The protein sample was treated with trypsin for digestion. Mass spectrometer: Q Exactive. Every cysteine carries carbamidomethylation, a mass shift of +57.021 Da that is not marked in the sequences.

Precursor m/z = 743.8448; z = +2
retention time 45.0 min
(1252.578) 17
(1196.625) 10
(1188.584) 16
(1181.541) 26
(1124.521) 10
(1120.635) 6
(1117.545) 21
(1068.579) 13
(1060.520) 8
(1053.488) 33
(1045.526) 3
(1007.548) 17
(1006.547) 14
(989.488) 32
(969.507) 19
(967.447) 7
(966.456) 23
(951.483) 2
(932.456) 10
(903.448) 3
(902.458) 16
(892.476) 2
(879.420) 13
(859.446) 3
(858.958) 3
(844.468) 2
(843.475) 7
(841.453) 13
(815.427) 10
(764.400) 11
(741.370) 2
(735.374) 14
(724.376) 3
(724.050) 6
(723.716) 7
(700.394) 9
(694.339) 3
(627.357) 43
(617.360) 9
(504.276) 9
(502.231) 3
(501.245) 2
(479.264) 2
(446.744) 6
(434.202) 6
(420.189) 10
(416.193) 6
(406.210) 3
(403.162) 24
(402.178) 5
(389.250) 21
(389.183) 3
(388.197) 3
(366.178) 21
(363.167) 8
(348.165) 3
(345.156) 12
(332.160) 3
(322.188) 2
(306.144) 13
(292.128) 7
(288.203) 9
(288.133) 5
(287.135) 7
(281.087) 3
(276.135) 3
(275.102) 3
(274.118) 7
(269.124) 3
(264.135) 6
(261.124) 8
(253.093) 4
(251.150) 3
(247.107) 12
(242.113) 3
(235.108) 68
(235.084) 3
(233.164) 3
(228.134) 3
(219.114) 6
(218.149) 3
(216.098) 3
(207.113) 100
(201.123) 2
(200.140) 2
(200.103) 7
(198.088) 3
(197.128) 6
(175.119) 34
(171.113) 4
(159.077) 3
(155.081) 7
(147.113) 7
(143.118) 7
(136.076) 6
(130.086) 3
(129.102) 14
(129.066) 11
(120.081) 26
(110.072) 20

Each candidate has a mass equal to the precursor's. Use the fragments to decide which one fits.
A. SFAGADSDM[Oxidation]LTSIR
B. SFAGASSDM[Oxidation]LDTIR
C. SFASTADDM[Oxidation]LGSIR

B, SFAGASSDM[Oxidation]LDTIR. Per candidate, the matched b and y ions number 10 for A, 16 for B and 6 for C.

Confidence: very strong
Annotation: 207.113 [a2] | 235.108 [b2] | 175.119 [y1] | 1053.488 [y9] | 989.488 [y9-CH4SO] | 120.081 [imm(F)] | 1181.541 [y11] | 966.456 [y8] | 389.250 [y3] | 1117.545 [y11-CH4SO] | 1252.578 [y12] | 1188.584 [y12-CH4SO] | 902.458 [y8-CH4SO] | 306.144 [b3] | 879.420 [y7] | 345.156 [b4-H2O] | 764.400 [y6] | 129.066 [int. AG] | 815.427 [y7-CH4SO] | 1124.521 [y10] | 617.360 [y5] | 700.394 [y6-CH4SO] | 288.203 [y2] | 504.276 [y4] | 1060.520 [y10-CH4SO] | 261.124 [int. M[Oxidation]L] | 363.167 [b4] | 200.103 [int. AGA] | 287.135 [int. AGAS] | 416.193 [b5-H2O] | 219.114 [int. FA] | 434.202 [b5] | 288.133 [b3-H2O] | 216.098 [int. GAS] | 198.088 [int. GAS-H2O] | 276.135 [int. FAG] | 159.077 [int. AS] | 406.210 [a5]